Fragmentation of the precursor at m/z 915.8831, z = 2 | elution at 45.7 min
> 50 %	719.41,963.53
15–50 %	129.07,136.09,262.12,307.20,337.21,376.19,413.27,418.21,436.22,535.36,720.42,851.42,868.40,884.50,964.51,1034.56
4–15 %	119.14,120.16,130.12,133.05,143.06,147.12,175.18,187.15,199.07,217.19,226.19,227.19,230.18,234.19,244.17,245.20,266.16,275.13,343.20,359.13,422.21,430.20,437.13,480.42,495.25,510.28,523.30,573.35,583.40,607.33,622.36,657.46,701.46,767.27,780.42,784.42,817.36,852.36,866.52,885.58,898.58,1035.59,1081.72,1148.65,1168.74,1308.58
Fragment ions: {"147.12": "y1", "307.20": "y2", "436.22": "y3", "535.36": "y4", "622.36": "y5", "719.41": "y6", "866.52": "y7", "963.53": "y8", "1034.56": "y9", "1148.65": "y10", "1308.58": "y11", "262.12": "b2", "376.19": "b3", "523.30": "b4", "868.40": "b7", "129.07": "y1-H2O", "418.21": "y3-H2O", "244.17": "b2-H2O", "359.13": "b3-NH3", "851.42": "b7-NH3", "234.19": "a2", "495.25": "a4", "120.16": "Imm-F", "437.13": "y3 iso1", "720.42": "y6 iso1", "852.36": "b7-NH3 iso1", "964.51": "y8 iso1", "1035.59": "y9 iso1"}
What it could be: {"TC(cam)NFC(cam)NAPFPSVEC(cam)K": 0.99}
Molecular formula: C77H115N21O25S3 | Share of listed intensity explained: 60% | Bond coverage: 13 of 14 | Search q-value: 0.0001 | Species: Exaiptasia diaphana | Measured neutral mass: 1829.752 Da | Residues whose order the peaks leave open: T1-C2

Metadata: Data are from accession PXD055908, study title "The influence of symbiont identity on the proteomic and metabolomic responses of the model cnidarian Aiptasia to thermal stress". The sample was sourced from Exaiptasia diaphana. The sample: material: host tissue fraction (symbionts removed). Proteolytic enzyme: trypsin. The fragmentation method was HCD, and the measurements were made on Orbitrap Fusion Lumos. Low-resolution MS/MS; allow 0.5 m/z on fragment masses.